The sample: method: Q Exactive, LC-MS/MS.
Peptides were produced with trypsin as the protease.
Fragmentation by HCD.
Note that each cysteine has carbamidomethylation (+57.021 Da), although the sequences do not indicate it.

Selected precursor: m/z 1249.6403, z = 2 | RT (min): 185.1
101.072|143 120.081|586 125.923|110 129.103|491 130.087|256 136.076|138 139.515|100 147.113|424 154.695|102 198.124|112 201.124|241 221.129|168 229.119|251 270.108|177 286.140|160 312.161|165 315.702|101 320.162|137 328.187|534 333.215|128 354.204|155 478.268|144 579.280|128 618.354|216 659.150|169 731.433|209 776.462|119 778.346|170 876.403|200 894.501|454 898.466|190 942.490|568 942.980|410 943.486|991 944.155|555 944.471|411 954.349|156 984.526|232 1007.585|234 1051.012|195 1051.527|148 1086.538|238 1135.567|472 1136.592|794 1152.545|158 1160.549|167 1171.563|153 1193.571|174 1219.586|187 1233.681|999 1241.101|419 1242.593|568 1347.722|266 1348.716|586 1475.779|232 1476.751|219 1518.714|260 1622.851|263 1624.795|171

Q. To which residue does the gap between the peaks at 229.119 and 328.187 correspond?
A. Delta = 99.068; match: valine (V) (residue mass 99.068).

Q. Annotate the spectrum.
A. y1 +K 147.113; y3 +SV 333.215; y5 +RE 618.354; y6 +I 731.433; y7 +Y 894.501; y8 +L 1007.585; y10 +PE 1233.681; y11 +N 1347.722; y12 +Q 1475.779; y13 +F 1622.851; y15 2+ +NF 942.490; y19 2+ 1135.567; b2 +LD 229.119; b3 +V 328.187; b8 876.403; y1-H2O 129.103; y1-NH3 130.087; a2 201.124; prec-NH3 2+ 1241.101; DVA internal 286.140; immonium Q 101.072; immonium F 120.081; immonium Y 136.076

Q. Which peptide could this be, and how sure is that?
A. {"LDVATDNFFQNPELYIRESVK": 0.99}